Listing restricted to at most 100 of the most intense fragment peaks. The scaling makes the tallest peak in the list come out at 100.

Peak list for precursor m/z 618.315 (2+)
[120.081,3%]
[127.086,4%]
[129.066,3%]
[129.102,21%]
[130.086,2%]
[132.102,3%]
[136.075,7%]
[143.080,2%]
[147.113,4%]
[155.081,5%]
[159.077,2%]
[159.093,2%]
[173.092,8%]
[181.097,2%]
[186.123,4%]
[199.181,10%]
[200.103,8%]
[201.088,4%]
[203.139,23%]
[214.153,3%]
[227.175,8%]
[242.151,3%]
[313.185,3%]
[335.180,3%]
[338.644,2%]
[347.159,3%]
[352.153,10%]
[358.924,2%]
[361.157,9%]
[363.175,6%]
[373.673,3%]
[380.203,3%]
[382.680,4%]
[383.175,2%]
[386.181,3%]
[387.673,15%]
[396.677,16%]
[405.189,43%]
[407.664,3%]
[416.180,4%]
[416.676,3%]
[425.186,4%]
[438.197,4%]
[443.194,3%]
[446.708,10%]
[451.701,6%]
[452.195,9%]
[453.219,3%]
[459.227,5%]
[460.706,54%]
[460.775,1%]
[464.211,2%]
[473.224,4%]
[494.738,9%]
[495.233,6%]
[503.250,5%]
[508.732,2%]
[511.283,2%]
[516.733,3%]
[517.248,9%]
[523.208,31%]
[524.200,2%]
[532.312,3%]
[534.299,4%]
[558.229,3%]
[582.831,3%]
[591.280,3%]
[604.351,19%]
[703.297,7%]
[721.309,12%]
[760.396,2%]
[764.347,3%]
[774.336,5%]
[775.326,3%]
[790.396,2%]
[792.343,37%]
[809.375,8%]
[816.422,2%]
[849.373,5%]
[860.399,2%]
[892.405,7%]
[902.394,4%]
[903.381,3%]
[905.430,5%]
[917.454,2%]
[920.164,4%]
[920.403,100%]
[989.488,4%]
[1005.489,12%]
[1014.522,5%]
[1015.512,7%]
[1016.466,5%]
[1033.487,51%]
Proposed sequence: AGPHC(+57.02)PTAQLIA, 0.99
Molecular formula: C53H86N16O16S
Monoisotopic mass: 1234.6128 Da
Explained intensity: 64%
Bonds covered: 7 of 11
Neutral mass: 1234.615 Da
Residues the ladder does not order: A1-G2, P3-H4, P6-T7, I11-A12
Explained peaks: 127.086 internal-GP-CO, 129.066 b2, 155.081 internal-GP, 173.092 internal-TA, 199.181 internal-LI-CO, 200.103 internal-AQ, 203.139 y2, 214.153 internal-QL-CO, 227.175 internal-LI, 242.151 internal-QL, 313.185 internal-AQL, 335.180 a4, 352.153 b7-H2O(2+), 361.157 b7(2+), 363.175 b4, 387.673 b8-H2O(2+), 396.677 b8(2+), 451.701 b9-H2O(2+), 452.195 b9-NH3(2+), 460.706 b9(2+), 508.732 b10-NH3(2+), 511.283 internal-PTAQL, 517.248 b10(2+), 523.208 b5, 703.297 b7-H2O, 721.309 b7, 764.347 a8, 774.336 b8-H2O, 792.343 b8, 892.405 a9, 902.394 b9-H2O, 903.381 b9-NH3, 920.403 b9, 1005.489 a10, 1016.466 b10-NH3, 1033.487 b10

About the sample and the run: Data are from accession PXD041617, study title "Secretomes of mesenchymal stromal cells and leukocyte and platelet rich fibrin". The sample comes from Homo sapiens. Experimental condition: material: L-PRF conditioned medium; extract: conditioned medium, 3 kDa ultrafiltration. For digestion, trypsin was used. Data were collected with HCD fragmentation on LTQ Orbitrap Elite.